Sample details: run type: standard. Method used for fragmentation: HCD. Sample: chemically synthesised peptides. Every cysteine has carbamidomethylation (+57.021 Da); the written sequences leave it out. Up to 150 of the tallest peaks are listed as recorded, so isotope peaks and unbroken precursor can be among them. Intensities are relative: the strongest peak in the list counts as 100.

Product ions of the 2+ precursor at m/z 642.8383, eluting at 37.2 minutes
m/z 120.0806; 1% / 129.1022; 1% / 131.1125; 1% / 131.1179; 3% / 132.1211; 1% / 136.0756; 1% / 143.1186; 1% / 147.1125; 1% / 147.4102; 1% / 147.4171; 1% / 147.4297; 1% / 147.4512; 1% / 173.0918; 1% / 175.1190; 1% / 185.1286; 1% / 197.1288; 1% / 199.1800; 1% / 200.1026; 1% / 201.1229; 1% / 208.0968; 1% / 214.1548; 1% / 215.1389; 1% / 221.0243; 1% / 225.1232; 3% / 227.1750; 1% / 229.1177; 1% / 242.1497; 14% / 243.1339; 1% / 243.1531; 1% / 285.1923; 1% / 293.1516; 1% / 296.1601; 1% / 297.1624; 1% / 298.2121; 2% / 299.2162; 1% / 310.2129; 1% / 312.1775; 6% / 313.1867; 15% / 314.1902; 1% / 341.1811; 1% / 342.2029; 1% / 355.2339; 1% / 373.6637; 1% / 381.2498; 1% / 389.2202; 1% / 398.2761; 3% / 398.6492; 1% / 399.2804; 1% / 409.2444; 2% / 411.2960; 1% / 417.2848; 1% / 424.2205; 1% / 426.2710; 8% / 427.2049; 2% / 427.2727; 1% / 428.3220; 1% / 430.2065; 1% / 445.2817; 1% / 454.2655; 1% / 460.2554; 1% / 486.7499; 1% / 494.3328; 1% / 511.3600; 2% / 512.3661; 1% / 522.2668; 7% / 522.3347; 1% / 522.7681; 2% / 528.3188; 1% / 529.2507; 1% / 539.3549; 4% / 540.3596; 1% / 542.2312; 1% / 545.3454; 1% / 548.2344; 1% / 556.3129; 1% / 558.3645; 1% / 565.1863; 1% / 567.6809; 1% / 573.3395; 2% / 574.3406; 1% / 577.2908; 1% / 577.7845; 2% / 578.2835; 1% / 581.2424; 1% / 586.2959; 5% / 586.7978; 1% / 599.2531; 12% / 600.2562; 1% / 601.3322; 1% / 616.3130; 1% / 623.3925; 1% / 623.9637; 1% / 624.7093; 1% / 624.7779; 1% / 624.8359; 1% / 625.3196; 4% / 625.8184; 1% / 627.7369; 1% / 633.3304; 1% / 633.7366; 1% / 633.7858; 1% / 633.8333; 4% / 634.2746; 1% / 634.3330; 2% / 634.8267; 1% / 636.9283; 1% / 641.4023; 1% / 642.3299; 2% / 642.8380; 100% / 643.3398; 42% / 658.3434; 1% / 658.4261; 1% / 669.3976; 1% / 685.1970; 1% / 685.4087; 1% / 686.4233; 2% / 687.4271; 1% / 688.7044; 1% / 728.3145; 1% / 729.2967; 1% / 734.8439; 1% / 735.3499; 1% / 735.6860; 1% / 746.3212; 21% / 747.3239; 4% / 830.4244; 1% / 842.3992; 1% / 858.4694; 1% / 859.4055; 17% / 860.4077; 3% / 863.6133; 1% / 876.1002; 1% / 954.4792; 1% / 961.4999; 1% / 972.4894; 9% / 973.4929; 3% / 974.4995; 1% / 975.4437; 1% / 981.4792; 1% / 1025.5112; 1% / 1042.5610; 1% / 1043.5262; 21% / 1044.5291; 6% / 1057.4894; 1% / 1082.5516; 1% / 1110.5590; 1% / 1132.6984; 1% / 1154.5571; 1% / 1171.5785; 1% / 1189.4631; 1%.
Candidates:
1. LQALLFGDDHR	firm, 99%
Modifications: none; Precursor mass error: -0.1 ppm; Matched intensity: 91%; Measured neutral mass: 1283.662 Da
Annotation:
120.08: imm F
175.12: y1
185.13: internal-AL
199.18: internal-LL-CO
200.10: internal-QA
214.15: a2
225.12: b2-NH3
227.18: internal-LL
242.15: b2
243.15: b2 13C
285.19: a3
296.16: b3-NH3
297.16: b3-NH3 13C
298.21: internal-ALL
299.22: internal-ALL 13C
312.18: y2
313.19: b3
314.19: b3 13C
373.66: y6++
398.28: a4
399.28: a4 13C
409.24: b4-NH3
426.27: b4
427.20: y3
427.27: b4 13C
430.21: y7++
445.28: internal-ALLF
486.75: y8++
511.36: a5
512.37: a5 13C
522.27: y9++
522.77: y9++ 13C
539.35: b5
540.36: b5 13C
542.23: y4
577.29: y10-H2O++
577.78: y10-NH3++
578.28: y10-NH3++ 13C
581.24: y5-H2O
586.30: y10++
586.80: y10++ 13C
599.25: y5
600.26: y5 13C
633.83: precursor-H2O++
634.33: precursor-H2O++ 13C
642.84: precursor++
643.34: precursor++ 13C
658.43: a6
669.40: b6-NH3
686.42: b6
687.43: b6 13C
728.31: y6-H2O
729.30: y6-NH3
746.32: y6
747.32: y6 13C
858.47: b8
859.41: y7
860.41: y7 13C
954.48: y8-H2O
972.49: y8
973.49: y8 13C
974.50: y8 13C2
1025.51: y9-H2O
1043.53: y9
1044.53: y9 13C
1110.56: b10
1154.56: y10-NH3
1171.58: y10